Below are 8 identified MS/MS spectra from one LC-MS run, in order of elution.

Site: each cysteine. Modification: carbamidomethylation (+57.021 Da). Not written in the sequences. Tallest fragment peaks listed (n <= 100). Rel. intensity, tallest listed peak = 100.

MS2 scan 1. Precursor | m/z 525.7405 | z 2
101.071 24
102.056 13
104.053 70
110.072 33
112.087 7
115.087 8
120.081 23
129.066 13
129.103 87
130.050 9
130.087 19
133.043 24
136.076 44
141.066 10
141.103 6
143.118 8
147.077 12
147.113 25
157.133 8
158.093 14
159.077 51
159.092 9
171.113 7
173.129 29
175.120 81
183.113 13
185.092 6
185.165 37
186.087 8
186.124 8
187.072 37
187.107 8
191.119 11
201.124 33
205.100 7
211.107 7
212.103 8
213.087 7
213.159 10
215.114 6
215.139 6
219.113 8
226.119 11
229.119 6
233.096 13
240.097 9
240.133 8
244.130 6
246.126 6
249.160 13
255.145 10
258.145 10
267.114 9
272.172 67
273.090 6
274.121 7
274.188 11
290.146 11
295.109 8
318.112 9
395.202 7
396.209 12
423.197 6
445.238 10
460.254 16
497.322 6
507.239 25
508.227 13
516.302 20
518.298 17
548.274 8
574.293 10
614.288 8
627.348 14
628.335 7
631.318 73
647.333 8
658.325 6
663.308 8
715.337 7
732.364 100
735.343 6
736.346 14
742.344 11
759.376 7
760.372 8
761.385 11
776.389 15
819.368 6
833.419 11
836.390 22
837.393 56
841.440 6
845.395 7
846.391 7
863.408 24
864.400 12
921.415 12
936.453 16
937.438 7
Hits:
1. DAMTGNGIDR via the M+1 peak, near certain
Order not shown by the fragments: D1-A2, G7-I8
Assignments: [(104.053, "Imm-M"), (112.087, "Imm-R-NH3"), (158.093, "y1-NH3"), (159.077, "a2"), (175.120, "y1"), (187.072, "b2"), (290.146, "y2"), (318.112, "b3"), (423.197, "y8-H2O^2"), (460.254, "y4"), (574.293, "y5"), (614.288, "y6-NH3"), (631.318, "y6"), (715.337, "y7-NH3"), (732.364, "y7"), (845.395, "y8-H2O"), (846.391, "y8-H2O 13C"), (863.408, "y8")]

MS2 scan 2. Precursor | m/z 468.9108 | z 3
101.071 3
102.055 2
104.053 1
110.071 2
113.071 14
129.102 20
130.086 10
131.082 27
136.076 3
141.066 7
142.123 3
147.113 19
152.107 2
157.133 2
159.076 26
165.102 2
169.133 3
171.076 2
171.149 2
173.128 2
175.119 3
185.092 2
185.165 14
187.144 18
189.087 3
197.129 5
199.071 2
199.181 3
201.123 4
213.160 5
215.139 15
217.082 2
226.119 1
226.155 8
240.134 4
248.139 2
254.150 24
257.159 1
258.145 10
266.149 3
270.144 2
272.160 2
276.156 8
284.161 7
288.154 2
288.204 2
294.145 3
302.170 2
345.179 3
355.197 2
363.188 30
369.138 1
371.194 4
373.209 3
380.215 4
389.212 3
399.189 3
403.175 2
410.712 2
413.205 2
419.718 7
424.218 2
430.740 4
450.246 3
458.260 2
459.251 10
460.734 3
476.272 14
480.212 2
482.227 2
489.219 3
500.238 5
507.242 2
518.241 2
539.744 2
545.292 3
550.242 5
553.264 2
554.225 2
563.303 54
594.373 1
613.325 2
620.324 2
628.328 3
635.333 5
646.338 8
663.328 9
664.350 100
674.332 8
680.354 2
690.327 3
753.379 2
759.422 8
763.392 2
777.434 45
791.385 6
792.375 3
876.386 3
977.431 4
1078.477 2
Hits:
1. VLLTTGEHEYNK via the M+1 peak, very likely
Order not shown by the fragments: V1-L2, G6-E7
Assignments: [(102.055, "Imm-E"), (110.071, "Imm-H"), (129.102, "y1-H2O"), (130.086, "y1-NH3"), (131.082, "y2^2"), (136.076, "Imm-Y"), (147.113, "y1"), (185.165, "a2"), (213.160, "b2"), (424.218, "y3"), (480.212, "y8-H2O^2"), (489.219, "y8^2"), (539.744, "y9^2"), (553.264, "y4"), (690.327, "y5"), (876.386, "y7"), (977.431, "y8"), (1078.477, "y9")]

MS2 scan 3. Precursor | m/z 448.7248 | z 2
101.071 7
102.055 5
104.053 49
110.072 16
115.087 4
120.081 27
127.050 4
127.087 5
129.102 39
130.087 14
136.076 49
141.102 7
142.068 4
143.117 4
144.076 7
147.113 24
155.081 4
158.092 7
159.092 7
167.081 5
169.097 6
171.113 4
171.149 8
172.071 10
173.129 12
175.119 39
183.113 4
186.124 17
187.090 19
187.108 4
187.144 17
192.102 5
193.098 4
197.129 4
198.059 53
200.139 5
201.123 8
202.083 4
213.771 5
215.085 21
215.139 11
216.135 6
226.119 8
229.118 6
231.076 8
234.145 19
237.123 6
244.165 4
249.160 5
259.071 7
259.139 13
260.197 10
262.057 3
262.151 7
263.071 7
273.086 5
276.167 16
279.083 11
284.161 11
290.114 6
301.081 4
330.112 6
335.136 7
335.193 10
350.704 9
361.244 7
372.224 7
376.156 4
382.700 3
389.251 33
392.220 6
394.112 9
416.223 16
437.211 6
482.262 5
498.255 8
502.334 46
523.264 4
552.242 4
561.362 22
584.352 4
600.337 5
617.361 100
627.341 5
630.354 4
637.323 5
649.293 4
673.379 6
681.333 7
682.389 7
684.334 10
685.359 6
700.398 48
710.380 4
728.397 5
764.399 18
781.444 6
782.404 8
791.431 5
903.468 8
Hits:
1. MM[+15.9949]DIITR via the M+1 peak, near certain
Order not shown by the fragments: none
Assignments: [(104.053, "Imm-M"), (158.092, "y1-NH3"), (175.119, "y1"), (215.085, "b2-CH4SO"), (259.139, "y2-NH3"), (276.167, "y2"), (279.083, "b2"), (330.112, "b3-CH4SO"), (350.704, "y6-CH4SO^2"), (372.224, "y3-NH3"), (376.156, "M[+15.9949]DI internal"), (382.700, "y6^2"), (389.251, "y3"), (394.112, "b3"), (416.223, "prec-CH4SO^2"), (502.334, "y4"), (600.337, "y5-NH3"), (617.361, "y5"), (700.398, "y6-CH4SO"), (764.399, "y6")]

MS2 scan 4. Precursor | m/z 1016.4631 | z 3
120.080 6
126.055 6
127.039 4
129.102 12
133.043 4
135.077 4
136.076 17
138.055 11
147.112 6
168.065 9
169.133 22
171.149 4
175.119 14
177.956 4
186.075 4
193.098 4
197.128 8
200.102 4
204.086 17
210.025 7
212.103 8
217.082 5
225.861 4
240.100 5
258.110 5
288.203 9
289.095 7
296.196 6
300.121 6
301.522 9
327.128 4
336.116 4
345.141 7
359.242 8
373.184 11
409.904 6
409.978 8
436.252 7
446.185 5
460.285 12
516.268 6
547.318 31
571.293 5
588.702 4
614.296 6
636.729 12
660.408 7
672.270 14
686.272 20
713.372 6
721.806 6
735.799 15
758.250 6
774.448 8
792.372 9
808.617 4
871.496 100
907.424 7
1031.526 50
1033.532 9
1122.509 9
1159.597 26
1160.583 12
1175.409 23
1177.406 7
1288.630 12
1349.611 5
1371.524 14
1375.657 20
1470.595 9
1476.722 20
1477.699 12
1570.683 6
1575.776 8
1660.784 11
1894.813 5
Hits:
1. DGYDCFKDCPVVVESEQCPTISTAIR via the M+1 peak, very likely
Order not shown by the fragments: D1-Y3, D4-F6, K7-T20
Assignments: [(120.080, "Imm-F"), (133.043, "Imm-C(cam)"), (136.076, "Imm-Y"), (175.119, "y1"), (288.203, "y2"), (336.116, "b3"), (359.242, "y3"), (460.285, "y4"), (547.318, "y5"), (660.408, "y6"), (758.250, "b6")]

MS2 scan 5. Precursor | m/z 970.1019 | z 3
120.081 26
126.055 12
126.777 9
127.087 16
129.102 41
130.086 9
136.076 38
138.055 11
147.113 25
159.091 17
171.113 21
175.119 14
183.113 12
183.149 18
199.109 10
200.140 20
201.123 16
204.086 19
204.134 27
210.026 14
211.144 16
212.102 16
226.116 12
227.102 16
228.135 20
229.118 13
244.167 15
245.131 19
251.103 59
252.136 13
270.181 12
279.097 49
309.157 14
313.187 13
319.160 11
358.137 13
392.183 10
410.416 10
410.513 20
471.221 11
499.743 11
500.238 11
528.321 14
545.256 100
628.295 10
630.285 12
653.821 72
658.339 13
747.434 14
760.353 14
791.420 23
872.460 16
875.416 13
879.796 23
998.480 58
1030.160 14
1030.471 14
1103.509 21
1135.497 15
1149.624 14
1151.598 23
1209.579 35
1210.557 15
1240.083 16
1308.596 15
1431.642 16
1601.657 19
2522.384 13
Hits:
1. DYLTDFSDHYSSLGPPNPENLPEDGK via the M+1 peak, very likely
Order not shown by the fragments: D1-Y2, T4-G14, P16-N17, P18-N20, P22-E23
Assignments: [(120.081, "Imm-F"), (129.102, "y1-H2O"), (130.086, "y1-NH3"), (136.076, "Imm-Y"), (147.113, "y1"), (171.113, "LG internal"), (183.113, "SL-H2O internal"), (183.149, "LP-CO internal"), (199.109, "PE-CO internal"), (200.140, "NL-CO internal"), (201.123, "SL internal"), (204.134, "y2"), (211.144, "LP internal"), (212.102, "PN internal"), (227.102, "PE internal"), (228.135, "NL internal"), (251.103, "a2"), (252.136, "GPP internal"), (279.097, "b2"), (309.157, "PPN internal"), (319.160, "y3"), (392.183, "b3"), (499.743, "y9^2"), (545.256, "y5"), (653.821, "y12^2"), (658.339, "y6"), (998.480, "y9"), (1209.579, "y11"), (1601.657, "b14")]

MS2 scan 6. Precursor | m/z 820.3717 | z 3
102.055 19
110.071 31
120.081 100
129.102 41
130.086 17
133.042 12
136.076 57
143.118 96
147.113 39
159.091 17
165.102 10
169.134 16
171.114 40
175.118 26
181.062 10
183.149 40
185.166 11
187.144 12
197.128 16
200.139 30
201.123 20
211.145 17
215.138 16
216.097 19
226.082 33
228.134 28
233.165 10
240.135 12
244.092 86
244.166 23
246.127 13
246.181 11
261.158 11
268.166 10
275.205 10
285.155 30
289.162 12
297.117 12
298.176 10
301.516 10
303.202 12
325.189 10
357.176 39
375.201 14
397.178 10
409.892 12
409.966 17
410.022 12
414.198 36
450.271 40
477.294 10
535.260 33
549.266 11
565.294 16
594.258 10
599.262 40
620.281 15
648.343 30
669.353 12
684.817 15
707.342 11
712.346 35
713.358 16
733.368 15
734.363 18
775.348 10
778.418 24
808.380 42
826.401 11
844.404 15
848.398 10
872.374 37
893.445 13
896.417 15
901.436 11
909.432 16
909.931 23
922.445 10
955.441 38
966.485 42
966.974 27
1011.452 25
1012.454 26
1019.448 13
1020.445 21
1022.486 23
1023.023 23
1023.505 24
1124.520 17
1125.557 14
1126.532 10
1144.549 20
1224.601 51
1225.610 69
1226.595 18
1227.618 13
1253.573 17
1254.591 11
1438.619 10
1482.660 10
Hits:
1. YGYVHLYDIENAFCIYM[+15.9949]NR via the M+2 peak, very likely
2. YGYVHLYDIEN[+0.9840]AFCIYM[+15.9949]NR via the M+1 peak, long shot
Order not shown by the fragments: Y1-H5, N11-A12, Y16-M17
Assignments (best match): [(102.055, "Imm-E"), (110.071, "Imm-H"), (120.081, "Imm-F"), (133.042, "Imm-C(cam)"), (136.076, "Imm-Y"), (175.118, "y1"), (289.162, "y2"), (357.176, "IEN internal"), (535.260, "y4-CH4SO"), (594.258, "y9-NH3^2"), (599.262, "y4"), (620.281, "b5"), (648.343, "y5-CH4SO"), (712.346, "y5"), (733.368, "b6"), (808.380, "y6-CH4SO"), (872.374, "y6"), (896.417, "b7"), (955.441, "y7-CH4SO"), (1011.452, "b8"), (1012.454, "b8 13C"), (1019.448, "y7"), (1020.445, "y7 13C"), (1124.520, "b9"), (1253.573, "b10")]

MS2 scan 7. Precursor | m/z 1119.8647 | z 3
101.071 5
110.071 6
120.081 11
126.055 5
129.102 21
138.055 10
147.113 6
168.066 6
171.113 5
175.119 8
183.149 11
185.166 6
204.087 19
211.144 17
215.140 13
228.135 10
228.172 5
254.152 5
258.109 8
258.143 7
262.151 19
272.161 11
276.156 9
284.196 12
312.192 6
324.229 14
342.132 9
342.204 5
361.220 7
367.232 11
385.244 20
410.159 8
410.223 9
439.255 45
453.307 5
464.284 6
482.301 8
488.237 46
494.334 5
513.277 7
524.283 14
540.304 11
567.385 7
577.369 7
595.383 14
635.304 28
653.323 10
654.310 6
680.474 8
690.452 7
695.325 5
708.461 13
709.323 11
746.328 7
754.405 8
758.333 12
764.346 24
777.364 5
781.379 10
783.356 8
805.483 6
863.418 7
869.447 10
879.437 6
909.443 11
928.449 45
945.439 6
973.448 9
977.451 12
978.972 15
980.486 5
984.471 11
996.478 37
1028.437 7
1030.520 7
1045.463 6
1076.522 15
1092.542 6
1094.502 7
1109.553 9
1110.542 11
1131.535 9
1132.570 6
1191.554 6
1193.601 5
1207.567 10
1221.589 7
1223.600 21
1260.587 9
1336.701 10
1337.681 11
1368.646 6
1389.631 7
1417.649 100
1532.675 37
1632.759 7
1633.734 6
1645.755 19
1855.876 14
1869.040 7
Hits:
1. NRLEQLDDFEEGSVQEMLNLSQQEYVSR via the M+1 peak, near certain
Order not shown by the fragments: N1-E4, Q5-D7, G12-V14, Q15-E16
Assignments: [(101.071, "Imm-Q"), (120.081, "Imm-F"), (175.119, "y1"), (262.151, "y2"), (361.220, "y3"), (513.277, "b4"), (524.283, "y4"), (635.304, "y5-H2O"), (653.323, "y5"), (695.325, "b11^2"), (758.333, "b13-H2O^2"), (764.346, "y6-NH3"), (781.379, "y6"), (869.447, "b7"), (909.443, "y7"), (945.439, "b16^2"), (984.471, "b8"), (996.478, "y8"), (1092.542, "y9-NH3"), (1109.553, "y9"), (1131.535, "b9"), (1223.600, "y10"), (1260.587, "b10"), (1336.701, "y11"), (1389.631, "b11"), (1632.759, "b14")]

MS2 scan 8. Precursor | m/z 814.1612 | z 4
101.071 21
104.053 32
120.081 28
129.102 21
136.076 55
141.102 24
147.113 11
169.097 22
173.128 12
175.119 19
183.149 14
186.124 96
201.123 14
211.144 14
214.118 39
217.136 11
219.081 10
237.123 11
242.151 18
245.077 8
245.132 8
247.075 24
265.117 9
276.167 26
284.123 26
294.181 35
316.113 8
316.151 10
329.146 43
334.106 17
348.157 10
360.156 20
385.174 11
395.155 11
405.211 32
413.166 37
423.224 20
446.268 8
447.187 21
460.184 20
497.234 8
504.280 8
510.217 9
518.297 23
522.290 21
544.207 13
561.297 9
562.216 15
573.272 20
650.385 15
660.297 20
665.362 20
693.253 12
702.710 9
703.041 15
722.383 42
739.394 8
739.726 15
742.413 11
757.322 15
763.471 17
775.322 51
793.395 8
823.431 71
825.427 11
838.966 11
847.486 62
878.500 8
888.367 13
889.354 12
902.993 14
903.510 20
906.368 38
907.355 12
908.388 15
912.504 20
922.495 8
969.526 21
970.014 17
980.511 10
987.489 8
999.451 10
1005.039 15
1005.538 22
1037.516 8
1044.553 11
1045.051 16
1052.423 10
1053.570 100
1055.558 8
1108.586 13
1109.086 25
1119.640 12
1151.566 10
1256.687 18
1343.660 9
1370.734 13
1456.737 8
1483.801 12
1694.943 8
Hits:
1. NVDMLSDMIQPADEPILNHLQDIKVEFK via the M+1 peak, very likely
Order not shown by the fragments: N1-V2, I9-Q10, D13-E14, P15-I16, L20-Q21
Assignments: [(101.071, "Imm-Q"), (104.053, "Imm-M"), (120.081, "Imm-F"), (129.102, "y1-H2O"), (141.102, "PA-CO internal"), (147.113, "y1"), (169.097, "PA internal"), (173.128, "LS-CO internal"), (183.149, "PI-CO internal"), (186.124, "a2"), (201.123, "LS internal"), (211.144, "PI internal"), (214.118, "b2"), (217.136, "ML-CO internal"), (219.081, "DM-CO internal"), (242.151, "IQ internal"), (245.077, "DE internal"), (245.132, "ML internal"), (247.075, "DM internal"), (284.123, "PAD internal"), (294.181, "y2"), (316.113, "ADE internal"), (316.151, "LSD internal"), (329.146, "b3"), (334.106, "SDM internal"), (360.156, "DML internal"), (405.211, "y3-H2O"), (413.166, "PADE internal"), (423.224, "y3"), (447.187, "DMLS internal"), (460.184, "b4"), (504.280, "y4-H2O"), (510.217, "PADEP internal"), (522.290, "y4"), (573.272, "b5"), (650.385, "y5"), (660.297, "b6"), (702.710, "y18^3"), (703.041, "y18^3 13C"), (742.413, "y12^2"), (757.322, "b7-H2O"), (763.471, "y6"), (775.322, "b7"), (838.966, "y14-NH3^2"), (847.486, "y14^2"), (878.500, "y7"), (888.367, "b8-H2O"), (889.354, "b8-NH3"), (902.993, "y15-H2O^2"), (906.368, "b8"), (969.526, "y16^2"), (1005.039, "y17^2"), (1005.538, "y17^2 13C"), (1044.553, "y18-H2O^2"), (1045.051, "y18-NH3^2"), (1053.570, "y18^2"), (1108.586, "y19-H2O^2"), (1109.086, "y19-NH3^2"), (1119.640, "y9"), (1256.687, "y10"), (1370.734, "y11"), (1483.801, "y12")]

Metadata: Sample: Dreissena rostriformis bugensis. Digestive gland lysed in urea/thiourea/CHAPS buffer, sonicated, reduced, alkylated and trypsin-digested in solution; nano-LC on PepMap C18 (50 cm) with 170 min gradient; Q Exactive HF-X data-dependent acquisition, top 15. Recorded for this sample: material: digestive gland. Proteolytic enzyme: trypsin. What were the spectra measured on? Q Exactive HF-X.